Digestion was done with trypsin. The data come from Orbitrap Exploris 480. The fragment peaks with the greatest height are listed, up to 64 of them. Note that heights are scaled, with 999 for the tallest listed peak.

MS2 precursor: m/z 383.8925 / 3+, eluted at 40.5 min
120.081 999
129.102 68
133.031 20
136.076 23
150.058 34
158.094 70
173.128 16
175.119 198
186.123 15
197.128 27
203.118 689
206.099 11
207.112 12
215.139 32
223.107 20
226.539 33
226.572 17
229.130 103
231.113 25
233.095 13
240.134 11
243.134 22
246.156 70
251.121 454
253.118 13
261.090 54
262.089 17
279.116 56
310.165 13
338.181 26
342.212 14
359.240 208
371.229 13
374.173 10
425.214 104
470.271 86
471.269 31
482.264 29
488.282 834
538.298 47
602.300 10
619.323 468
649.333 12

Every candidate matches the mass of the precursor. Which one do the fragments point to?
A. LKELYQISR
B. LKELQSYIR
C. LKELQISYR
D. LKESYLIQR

Candidate C, LKELQISYR. Matched ions (b and y): 3 for A, 4 for B, 6 for C and 3 for D.

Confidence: strong, 95%
Annotated peaks: 136.076 is Y immonium; 158.094 is y1-NH3; 175.119 is y1; 338.181 is y2; 371.229 is b3; 425.214 is y3; 488.282 is b8++; 538.298 is y4; 649.333 is y5-NH3